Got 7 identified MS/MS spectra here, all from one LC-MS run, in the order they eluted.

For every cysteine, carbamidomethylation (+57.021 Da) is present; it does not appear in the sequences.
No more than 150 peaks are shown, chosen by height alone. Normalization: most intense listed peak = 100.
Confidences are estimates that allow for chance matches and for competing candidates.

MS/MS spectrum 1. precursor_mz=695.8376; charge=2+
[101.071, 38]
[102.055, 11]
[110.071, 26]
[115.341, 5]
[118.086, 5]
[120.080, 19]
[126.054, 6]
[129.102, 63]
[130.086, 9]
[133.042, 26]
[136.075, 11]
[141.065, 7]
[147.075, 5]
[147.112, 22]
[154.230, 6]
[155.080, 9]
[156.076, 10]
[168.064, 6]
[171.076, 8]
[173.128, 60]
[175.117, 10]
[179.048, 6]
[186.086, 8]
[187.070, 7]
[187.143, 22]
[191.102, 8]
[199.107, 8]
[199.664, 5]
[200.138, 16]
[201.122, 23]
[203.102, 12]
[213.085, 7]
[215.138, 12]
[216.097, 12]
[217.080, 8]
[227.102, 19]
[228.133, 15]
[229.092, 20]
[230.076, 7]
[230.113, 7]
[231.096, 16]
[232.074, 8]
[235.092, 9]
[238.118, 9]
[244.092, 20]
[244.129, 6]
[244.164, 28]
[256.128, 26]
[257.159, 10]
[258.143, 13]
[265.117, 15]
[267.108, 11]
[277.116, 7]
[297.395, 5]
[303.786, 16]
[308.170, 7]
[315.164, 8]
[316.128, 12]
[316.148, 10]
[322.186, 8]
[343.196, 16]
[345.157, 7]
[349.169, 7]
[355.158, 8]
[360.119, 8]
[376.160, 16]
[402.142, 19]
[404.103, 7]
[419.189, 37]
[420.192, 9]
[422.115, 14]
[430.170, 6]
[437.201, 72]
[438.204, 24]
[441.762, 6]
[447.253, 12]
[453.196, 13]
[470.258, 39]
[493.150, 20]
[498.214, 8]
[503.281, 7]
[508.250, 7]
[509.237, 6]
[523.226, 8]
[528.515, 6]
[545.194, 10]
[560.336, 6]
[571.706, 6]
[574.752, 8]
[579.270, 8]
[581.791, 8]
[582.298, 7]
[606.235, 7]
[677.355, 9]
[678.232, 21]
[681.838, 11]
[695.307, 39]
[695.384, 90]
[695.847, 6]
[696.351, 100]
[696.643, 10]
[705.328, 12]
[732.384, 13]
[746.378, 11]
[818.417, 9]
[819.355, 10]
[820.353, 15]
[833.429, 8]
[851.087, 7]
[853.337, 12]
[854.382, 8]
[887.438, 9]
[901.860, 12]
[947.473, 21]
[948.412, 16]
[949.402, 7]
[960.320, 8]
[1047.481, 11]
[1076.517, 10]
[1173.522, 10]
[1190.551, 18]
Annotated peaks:
129.102,y1-18
173.128,a2
101.071,imm. Q
201.122,b2
147.112,y1
947.473,y9
1190.551,y11
258.143,y2-17
732.384,y7
447.253,y4
102.055,imm. E
1076.517,y10
257.159,y2-18
1173.522,y11-17
130.086,y1-17
315.164,b3
833.429,y8
560.336,y5
Peptide matches:
- TVNENTGDITAQK | fairly high

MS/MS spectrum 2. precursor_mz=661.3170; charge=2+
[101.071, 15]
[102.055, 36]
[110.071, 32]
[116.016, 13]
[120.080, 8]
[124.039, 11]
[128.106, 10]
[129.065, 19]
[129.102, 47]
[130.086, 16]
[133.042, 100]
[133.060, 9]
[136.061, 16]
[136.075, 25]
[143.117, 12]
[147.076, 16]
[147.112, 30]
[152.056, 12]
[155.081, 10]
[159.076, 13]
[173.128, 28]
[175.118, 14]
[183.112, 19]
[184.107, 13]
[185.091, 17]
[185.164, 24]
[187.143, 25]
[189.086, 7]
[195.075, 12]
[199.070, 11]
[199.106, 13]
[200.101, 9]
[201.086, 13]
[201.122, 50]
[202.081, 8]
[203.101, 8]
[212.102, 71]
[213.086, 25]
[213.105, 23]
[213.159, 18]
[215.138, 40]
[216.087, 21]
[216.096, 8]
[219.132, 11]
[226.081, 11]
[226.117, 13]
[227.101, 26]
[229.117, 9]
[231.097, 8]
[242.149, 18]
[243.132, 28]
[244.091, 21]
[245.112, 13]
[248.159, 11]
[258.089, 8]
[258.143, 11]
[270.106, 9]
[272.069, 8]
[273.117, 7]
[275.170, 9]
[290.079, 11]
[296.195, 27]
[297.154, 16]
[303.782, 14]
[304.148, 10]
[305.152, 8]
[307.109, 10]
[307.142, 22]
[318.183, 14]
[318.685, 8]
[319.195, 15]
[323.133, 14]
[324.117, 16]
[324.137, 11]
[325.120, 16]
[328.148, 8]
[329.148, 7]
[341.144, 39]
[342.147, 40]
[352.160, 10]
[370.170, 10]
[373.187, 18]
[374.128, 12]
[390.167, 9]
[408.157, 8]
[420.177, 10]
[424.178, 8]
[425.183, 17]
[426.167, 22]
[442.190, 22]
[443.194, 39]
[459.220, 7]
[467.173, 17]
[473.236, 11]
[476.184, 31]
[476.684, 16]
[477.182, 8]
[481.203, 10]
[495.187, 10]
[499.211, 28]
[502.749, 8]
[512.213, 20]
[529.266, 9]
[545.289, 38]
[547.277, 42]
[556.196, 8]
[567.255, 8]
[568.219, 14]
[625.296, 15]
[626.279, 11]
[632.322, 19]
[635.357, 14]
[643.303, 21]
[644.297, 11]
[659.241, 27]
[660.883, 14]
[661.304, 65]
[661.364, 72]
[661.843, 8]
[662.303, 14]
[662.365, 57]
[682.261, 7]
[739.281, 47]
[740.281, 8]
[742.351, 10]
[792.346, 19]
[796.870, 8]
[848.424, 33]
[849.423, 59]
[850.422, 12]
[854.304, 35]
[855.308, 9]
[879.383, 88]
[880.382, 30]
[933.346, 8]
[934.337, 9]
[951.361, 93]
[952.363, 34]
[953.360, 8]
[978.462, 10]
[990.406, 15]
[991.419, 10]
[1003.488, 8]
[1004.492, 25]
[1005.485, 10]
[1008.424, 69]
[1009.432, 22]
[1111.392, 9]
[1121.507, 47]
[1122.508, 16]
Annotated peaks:
133.042,imm. C(cam)
879.383,y8
1008.424,y9
201.122,b2
1121.507,y10
129.102,y1-18
545.289,y5
102.055,imm. E
147.112,y1
880.382,y8 13C
173.128,a2
296.195,b3-18
1009.432,y9 13C
183.112,b2-18
632.322,y6
792.346,y7
130.086,y1-17
1122.508,y10 13C
319.195,y3
990.406,y9-18
248.159,y2
Peptide matches:
- VTLESCSPEATK | high

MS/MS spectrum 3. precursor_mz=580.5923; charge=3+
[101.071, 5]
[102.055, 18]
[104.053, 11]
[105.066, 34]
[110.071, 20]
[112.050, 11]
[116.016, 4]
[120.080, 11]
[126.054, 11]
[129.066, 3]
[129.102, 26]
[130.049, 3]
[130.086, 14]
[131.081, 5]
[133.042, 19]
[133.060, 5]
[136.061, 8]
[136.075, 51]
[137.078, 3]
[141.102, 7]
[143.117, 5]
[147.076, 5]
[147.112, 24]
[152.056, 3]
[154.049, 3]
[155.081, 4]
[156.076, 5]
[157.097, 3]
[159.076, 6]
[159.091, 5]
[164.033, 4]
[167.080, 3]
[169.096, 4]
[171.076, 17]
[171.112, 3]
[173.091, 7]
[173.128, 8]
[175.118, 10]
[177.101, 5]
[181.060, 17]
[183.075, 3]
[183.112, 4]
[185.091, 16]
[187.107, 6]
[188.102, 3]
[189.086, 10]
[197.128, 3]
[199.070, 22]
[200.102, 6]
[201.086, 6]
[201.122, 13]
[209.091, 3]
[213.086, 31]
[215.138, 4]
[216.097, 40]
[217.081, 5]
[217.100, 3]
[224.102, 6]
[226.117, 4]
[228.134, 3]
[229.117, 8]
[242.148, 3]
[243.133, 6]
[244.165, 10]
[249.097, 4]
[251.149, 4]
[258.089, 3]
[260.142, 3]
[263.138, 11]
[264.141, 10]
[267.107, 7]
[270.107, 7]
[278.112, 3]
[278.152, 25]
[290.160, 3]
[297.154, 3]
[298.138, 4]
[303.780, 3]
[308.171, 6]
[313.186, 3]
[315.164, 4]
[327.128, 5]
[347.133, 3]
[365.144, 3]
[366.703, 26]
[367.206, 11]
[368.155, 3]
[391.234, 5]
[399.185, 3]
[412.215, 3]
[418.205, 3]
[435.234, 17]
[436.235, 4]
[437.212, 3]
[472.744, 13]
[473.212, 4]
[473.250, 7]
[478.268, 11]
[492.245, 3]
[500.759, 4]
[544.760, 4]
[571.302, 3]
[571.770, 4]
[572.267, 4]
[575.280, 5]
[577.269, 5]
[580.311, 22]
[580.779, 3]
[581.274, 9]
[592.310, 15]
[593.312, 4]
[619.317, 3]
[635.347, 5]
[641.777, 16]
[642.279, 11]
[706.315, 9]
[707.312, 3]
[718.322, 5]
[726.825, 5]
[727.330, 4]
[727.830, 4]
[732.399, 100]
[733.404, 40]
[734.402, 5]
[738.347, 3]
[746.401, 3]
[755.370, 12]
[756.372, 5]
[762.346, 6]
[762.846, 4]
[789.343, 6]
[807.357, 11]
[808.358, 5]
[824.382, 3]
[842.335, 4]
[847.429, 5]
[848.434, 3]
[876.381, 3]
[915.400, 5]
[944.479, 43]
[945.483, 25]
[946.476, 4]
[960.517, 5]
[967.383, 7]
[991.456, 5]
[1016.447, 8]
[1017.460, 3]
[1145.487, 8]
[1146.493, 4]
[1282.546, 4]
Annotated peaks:
136.075,imm. Y
216.097,int SAG
129.102,y1-18
278.152,y2
147.112,y1
199.070,b2-18
110.071,imm. H
133.042,imm. C(cam)
102.055,a1
641.777,y10^2+
592.310,y5
130.086,y1-17
755.370,y6
807.357,b8-18
642.279,y10^2+ 13C
104.053,imm. M
478.268,y4
189.086,a2
706.315,b7-18
1145.487,y9
1016.447,y8
967.383,b9-18
270.107,b3-18
762.346,y13^2+
308.171,int GIH
575.280,y5-17
718.322,y12-17^2+
217.081,b2
391.234,y3
577.269,b6-18
808.358,b8-18 13C
915.400,y7
726.825,y12^2+
327.128,b4-18
756.372,y6 13C
315.164,int NSI
727.330,y12^2+ 13C
727.830,y12^2+ 13C2
1146.493,y9 13C
762.846,y13^2+ 13C
1282.546,y10
593.312,y5 13C
217.100,int SAG 13C
437.212,int GIHE
297.154,int NSI-18
365.144,int YNS
242.148,int AGI
368.155,int HET
260.142,y2-18
347.133,int YNS-18
707.312,b7-18 13C
137.078,imm. Y 13C
738.347,y6-17
Peptide matches:
- ESAGIHETCYNSIMK | high

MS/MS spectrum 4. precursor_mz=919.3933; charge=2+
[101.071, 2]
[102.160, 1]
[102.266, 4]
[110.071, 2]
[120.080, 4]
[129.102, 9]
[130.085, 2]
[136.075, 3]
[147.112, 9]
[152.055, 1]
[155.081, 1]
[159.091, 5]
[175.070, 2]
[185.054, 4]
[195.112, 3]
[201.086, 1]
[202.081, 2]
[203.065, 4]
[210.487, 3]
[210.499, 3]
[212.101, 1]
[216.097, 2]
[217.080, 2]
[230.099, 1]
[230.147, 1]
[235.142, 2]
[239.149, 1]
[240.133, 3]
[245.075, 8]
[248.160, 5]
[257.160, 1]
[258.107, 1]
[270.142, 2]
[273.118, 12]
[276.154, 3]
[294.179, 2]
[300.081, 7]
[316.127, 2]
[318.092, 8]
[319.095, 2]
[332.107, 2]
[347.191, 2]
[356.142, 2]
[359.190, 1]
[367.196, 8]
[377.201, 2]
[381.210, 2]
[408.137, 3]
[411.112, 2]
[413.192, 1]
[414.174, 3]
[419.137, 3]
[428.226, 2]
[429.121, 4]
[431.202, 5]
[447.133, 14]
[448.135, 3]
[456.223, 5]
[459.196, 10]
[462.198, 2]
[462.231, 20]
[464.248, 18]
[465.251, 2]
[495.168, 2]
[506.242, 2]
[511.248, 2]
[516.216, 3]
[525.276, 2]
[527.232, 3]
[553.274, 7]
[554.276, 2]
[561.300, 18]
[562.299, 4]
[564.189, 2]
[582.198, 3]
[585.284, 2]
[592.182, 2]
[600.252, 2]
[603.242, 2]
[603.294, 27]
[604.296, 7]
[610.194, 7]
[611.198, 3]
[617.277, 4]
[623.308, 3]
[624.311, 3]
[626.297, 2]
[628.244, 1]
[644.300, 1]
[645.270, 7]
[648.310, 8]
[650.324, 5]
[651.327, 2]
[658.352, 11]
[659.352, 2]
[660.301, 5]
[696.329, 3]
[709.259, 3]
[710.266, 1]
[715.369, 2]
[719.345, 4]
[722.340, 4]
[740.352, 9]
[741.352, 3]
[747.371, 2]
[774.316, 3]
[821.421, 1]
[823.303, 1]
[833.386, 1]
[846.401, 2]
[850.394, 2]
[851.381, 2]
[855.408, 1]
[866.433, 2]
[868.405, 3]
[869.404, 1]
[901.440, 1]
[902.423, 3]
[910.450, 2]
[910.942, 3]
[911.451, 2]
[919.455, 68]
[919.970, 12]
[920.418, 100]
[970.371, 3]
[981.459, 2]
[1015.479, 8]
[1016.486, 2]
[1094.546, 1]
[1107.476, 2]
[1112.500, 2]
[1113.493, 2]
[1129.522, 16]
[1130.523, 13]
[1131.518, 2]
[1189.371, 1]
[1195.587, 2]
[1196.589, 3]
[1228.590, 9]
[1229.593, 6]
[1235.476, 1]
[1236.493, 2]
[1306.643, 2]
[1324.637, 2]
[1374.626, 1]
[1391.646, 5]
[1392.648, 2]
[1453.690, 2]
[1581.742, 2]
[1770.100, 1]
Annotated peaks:
603.294,y5
1129.522,y9
447.133,b4
1130.523,y9 13C
1228.590,y10
740.352,y6
129.102,y1-18
147.112,y1
1015.479,y8
318.092,b3
610.194,b5
604.296,y5 13C
300.081,b3-18
1229.593,y10 13C
248.160,y2
1391.646,y11
185.054,b2-18
429.121,b4-18
722.340,y6-18
203.065,b2
120.080,imm. F
582.198,a5
419.137,a4
408.137,int DEY
868.405,y7
527.232,int NFQH
741.352,y6 13C
709.259,b6
448.135,b4 13C
136.075,imm. Y
696.329,y11^2+
611.198,b5 13C
970.371,b8
332.107,int SDE
130.085,y1-17
1016.486,y8 13C
592.182,b5-18
1112.500,y9-17
175.070,a2
377.201,y3
850.394,y7-18
1131.518,y9 13C2
851.381,y7-17
506.242,y4
495.168,int SDEY
1392.648,y11 13C
110.071,imm. H
356.142,int PEE
585.284,y5-18
319.095,b3 13C
101.071,imm. Q
359.190,y3-18
413.192,int FQH
1374.626,y11-17
869.404,y7 13C
823.303,b7
710.266,b6 13C
230.147,y2-18
Peptide matches:
- DSDEYVNFQHPEETK | high

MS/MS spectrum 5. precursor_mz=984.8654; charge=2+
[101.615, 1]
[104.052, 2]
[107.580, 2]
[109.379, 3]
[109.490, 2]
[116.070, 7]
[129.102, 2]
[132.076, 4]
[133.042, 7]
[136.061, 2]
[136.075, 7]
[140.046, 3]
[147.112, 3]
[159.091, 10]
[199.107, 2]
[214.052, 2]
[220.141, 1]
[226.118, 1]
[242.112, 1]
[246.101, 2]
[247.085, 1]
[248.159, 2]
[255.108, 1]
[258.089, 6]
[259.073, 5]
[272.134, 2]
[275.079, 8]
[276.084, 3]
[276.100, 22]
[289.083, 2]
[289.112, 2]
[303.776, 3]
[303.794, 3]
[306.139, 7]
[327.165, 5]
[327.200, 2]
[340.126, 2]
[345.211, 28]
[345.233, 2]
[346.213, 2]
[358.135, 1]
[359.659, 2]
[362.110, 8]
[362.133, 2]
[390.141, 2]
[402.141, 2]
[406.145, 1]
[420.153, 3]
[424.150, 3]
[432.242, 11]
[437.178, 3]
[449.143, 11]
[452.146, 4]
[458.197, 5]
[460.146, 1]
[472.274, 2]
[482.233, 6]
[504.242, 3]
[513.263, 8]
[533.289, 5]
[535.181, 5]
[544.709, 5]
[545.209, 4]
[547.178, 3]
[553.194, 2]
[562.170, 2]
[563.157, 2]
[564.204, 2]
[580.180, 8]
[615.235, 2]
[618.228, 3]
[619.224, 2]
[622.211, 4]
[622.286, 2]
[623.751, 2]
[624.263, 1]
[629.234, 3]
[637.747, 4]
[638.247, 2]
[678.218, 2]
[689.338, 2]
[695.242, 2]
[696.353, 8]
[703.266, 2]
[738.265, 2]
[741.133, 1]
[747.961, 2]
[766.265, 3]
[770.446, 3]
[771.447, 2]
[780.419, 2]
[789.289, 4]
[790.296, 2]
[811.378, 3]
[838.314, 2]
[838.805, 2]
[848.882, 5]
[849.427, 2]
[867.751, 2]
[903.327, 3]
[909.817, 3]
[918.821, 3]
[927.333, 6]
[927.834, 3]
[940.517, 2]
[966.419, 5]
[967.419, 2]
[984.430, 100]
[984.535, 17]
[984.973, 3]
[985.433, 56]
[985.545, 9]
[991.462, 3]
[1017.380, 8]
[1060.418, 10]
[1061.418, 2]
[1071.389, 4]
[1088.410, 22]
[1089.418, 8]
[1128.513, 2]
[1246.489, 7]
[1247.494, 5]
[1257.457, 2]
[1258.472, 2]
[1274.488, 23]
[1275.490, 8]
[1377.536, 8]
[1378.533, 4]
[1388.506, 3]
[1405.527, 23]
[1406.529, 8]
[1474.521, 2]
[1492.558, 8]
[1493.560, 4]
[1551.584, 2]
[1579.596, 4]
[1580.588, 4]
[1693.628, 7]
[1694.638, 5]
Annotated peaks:
1274.488,b11
1405.527,b12
1088.410,b10
276.100,y2
449.143,int SSNC
159.091,imm. W
1060.418,a10
1275.490,b11 13C
1492.558,b13
362.110,int SNC
275.079,int NC
1089.418,b10 13C
1017.380,b9
1406.529,b12 13C
1377.536,a12
1246.489,a11
133.042,imm. C(cam)
1693.628,b15
116.070,y1
927.333,b16^2+
258.089,y2-18
544.709,b10^2+
1247.494,a11 13C
458.197,b4
1694.638,b15 13C
1579.596,b14
1378.533,a12 13C
1493.560,b13 13C
637.747,b11^2+
789.289,b7
1071.389,b10-17
1580.588,b14 13C
545.209,b10^2+ 13C
927.834,b16^2+ 13C
629.234,b11-17^2+
547.178,y5-17
918.821,b16-17^2+
903.327,b8
1388.506,b12-17
420.153,int MSSN
618.228,b5
276.084,int NC 13C
695.242,y6
738.265,b13-17^2+
390.141,y3
838.314,b15-18^2+
703.266,b12^2+
638.247,b11^2+ 13C
104.052,imm. M
1061.418,a10 13C
1257.457,b11-17
678.218,y6-17
564.204,y5
272.134,b2
790.296,b7 13C
838.805,b15-17^2+
289.112,int SSN
255.108,b2-17
460.146,y4-17
247.085,int NC-28
Peptide matches:
- DRGECGNNNAWMSSNCP | high

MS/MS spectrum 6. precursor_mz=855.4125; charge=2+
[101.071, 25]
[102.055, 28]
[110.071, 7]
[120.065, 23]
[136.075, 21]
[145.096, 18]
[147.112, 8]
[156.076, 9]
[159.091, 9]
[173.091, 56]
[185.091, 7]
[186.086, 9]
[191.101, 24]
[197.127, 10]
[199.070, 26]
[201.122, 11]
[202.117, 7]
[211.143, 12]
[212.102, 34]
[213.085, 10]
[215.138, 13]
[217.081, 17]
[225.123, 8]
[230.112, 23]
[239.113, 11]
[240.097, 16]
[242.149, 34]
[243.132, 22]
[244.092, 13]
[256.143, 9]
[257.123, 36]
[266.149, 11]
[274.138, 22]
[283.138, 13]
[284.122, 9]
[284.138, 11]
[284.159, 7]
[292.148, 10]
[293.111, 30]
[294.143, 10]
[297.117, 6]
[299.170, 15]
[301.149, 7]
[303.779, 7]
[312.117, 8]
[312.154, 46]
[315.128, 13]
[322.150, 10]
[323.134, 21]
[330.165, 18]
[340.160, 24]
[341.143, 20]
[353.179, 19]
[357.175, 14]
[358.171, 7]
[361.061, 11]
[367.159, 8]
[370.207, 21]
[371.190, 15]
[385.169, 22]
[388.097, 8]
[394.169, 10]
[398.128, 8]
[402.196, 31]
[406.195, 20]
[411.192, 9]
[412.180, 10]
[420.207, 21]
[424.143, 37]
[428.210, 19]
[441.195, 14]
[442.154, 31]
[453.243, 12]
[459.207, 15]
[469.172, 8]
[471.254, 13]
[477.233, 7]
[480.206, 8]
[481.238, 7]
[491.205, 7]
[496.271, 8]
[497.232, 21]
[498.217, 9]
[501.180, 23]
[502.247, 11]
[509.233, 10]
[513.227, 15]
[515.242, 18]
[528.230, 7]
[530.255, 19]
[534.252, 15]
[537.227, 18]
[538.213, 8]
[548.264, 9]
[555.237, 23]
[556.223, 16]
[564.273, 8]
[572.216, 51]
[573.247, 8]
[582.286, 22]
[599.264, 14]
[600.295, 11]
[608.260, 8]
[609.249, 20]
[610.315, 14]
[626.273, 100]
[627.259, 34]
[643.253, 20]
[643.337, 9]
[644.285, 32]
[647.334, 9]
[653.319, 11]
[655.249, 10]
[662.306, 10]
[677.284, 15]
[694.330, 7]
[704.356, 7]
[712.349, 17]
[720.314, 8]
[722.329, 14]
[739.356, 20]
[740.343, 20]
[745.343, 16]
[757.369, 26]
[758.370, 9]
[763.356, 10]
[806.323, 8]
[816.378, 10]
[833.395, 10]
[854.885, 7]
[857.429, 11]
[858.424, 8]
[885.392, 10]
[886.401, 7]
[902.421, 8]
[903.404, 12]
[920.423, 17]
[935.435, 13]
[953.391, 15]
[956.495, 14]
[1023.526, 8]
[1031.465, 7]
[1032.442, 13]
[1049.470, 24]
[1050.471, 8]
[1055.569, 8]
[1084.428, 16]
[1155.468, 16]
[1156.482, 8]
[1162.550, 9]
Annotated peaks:
626.273,b6-18
173.091,y2-18
312.154,b3-18
627.259,b6-17
644.285,b6
402.196,y4-18
102.055,a1
757.369,b7
199.070,b2-18
101.071,imm. Q
340.160,int QQT-18
1049.470,b9
191.101,y2
120.065,y1
555.237,b5-18
274.138,y3-18
370.207,int LQQ
136.075,imm. Y
420.207,y4
406.195,int LYE
739.356,b7-18
740.343,b7-17
428.210,int LENA
353.179,int ELQ-18
530.255,y5-18
330.165,b3
920.423,b8
217.081,b2
556.223,b5-17
459.207,b4
534.252,int YELQ
299.170,int NAL
371.190,int ELQ
441.195,b4-18
357.175,int LEN
935.435,y8-18
315.128,int ENA
1032.442,b9-17
283.138,int QTA-18
471.254,int LQQT
903.404,b8-17
292.148,y3
548.264,y5
643.337,y6-18
758.370,b7 13C
1162.550,b10
1050.471,b9 13C
902.421,b8-18
573.247,b5
477.233,int ALYE
301.149,int QTA
1031.465,b9-18
358.171,int QQT
297.117,int ENA-18
Peptide matches:
- ESLENALYELQQTAT | high

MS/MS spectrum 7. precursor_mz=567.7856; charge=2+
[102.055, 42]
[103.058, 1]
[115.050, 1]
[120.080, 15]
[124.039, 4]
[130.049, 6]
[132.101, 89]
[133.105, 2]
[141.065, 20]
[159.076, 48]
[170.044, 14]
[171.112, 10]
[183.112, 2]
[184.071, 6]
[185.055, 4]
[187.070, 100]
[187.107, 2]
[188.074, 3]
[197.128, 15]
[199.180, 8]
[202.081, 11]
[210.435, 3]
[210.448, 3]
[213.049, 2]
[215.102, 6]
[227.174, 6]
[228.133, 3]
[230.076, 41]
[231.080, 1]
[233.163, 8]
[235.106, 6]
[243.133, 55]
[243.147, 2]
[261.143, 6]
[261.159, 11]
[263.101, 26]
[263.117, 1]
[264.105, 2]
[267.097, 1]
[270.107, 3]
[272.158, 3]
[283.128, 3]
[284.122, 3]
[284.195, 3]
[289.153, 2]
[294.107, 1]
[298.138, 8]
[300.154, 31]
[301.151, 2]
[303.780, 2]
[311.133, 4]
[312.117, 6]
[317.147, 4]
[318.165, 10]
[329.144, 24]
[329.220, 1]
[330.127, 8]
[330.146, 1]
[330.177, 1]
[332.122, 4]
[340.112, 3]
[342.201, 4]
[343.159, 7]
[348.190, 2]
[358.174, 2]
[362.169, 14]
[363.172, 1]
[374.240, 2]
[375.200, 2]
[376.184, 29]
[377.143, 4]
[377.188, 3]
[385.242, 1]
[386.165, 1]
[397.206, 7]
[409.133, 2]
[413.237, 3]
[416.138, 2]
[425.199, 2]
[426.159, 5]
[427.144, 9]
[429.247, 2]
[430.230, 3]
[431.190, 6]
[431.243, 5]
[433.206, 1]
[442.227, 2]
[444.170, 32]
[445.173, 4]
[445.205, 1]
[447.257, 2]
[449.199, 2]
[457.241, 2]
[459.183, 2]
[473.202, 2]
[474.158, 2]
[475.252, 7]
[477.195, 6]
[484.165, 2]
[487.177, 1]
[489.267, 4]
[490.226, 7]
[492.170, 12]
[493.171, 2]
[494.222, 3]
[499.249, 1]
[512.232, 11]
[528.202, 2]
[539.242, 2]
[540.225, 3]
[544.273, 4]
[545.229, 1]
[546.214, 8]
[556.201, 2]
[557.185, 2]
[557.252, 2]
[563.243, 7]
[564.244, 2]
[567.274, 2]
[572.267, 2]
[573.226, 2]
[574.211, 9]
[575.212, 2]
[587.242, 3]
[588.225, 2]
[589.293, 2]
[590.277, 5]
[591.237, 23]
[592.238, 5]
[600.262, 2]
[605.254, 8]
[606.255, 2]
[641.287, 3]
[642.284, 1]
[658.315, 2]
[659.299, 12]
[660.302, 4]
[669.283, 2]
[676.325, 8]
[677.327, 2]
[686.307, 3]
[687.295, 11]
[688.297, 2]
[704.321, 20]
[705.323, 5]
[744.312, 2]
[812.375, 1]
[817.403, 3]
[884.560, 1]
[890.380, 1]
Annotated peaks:
187.070,int GE
132.101,y1
243.133,y2-18
159.076,int GE-28
102.055,imm. E
230.076,b2
444.170,b4
300.154,y3-18
376.184,int DFL
263.101,int DF
329.144,b3
591.237,b5
704.321,b6
120.080,imm. F
362.169,int VDF
687.295,b6-17
261.159,int FL
202.081,a2
318.165,y3
171.112,int IG
427.144,b4-17
574.211,b5-17
676.325,a6
233.163,int FL-28
199.180,int LI-28
330.127,int DVD
563.243,a5
475.252,int VDFL
477.195,int DVDF
261.143,y2
312.117,b3-17
235.106,int DF-28
215.102,int DV
227.174,int LI
431.243,y4
592.238,b5 13C
426.159,b4-18
705.323,b6 13C
445.173,b4 13C
489.267,int DFLI
311.133,b3-18
413.237,y4-18
686.307,b6-18
188.074,int GE 13C
377.188,int DFL 13C
284.195,int LIG
817.403,b7
677.327,a6 13C
133.105,y1 13C
264.105,int DF 13C
301.151,a3
573.226,b5-18
213.049,b2-17
575.212,b5-17 13C
688.297,b6-17 13C
374.240,int FLI
187.107,int DV-28
564.244,a5 13C
231.080,b2 13C
363.172,int VDF 13C
330.146,b3 13C
103.058,imm. E 13C
Peptide matches:
- NDVDFLIGEL | high

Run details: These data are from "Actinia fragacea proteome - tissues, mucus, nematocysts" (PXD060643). organism=Actinia fragacea. Conditions of this sample: extract: SDT buffer protein extract, trypsin digest. The proteins underwent trypsin digestion. Setup: Q Exactive HF, HCD.